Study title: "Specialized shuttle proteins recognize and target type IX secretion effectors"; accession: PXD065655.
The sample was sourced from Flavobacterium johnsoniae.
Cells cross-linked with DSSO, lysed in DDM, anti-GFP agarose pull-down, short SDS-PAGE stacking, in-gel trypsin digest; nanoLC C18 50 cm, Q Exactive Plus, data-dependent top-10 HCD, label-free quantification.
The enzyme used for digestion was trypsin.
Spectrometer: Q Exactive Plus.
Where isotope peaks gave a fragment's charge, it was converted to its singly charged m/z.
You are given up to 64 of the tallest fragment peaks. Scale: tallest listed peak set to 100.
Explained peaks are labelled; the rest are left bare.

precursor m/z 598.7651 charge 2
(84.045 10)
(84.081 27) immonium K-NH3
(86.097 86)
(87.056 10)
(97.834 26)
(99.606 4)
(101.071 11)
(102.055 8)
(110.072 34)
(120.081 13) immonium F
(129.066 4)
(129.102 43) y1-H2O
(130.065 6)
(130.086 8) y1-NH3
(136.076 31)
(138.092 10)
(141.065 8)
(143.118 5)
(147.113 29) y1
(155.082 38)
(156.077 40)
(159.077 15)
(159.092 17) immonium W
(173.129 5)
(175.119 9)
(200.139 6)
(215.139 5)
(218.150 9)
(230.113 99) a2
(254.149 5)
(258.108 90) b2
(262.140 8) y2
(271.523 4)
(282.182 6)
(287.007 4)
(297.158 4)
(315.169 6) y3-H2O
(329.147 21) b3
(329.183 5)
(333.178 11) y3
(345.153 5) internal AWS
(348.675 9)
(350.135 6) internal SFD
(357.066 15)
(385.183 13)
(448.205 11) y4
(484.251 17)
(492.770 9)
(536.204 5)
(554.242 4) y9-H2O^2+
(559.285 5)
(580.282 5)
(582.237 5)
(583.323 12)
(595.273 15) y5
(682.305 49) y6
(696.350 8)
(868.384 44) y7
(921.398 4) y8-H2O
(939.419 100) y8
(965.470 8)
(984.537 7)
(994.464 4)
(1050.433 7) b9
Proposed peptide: AE(+57.02)AWSFDADK
Estimated confidence: 0.50
Runners-up: (+57.02)-AEAWSFDADK (prob. 0.40)
The peaks do not settle the modification site.